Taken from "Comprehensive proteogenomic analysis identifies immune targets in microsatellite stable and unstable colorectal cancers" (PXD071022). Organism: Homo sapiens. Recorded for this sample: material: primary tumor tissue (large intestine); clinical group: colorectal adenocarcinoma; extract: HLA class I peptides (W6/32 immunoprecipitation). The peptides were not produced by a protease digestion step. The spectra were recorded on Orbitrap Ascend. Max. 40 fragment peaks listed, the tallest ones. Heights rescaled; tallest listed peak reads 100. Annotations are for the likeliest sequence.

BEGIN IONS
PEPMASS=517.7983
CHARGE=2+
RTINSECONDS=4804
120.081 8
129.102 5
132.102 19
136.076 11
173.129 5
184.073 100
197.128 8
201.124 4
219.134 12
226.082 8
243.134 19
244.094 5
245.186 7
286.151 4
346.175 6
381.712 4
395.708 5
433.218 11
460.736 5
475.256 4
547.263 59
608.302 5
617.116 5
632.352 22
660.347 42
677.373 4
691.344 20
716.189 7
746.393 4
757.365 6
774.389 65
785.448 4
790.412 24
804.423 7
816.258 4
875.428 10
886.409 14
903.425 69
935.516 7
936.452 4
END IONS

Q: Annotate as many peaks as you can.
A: y1 132.102; b2 197.128; y2 245.186; b6 2+ 346.175; b7 2+ 395.708; b6 691.344; b7 790.412; y8 935.516

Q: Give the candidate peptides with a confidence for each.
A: VPLDHEVLL - 99%

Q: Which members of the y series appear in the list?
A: y1, y2 and y8.

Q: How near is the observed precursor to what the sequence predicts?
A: Error +1.2 ppm vs. calculated m/z 517.7977.

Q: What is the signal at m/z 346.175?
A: m/z: 346.175 | Ion: b6 2+ | Description: the first 6 residues (VPLDHE), charge 2+

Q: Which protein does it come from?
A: Netrin receptor UNC5B (UNC5B, Q8IZJ1), residues 164 to 172.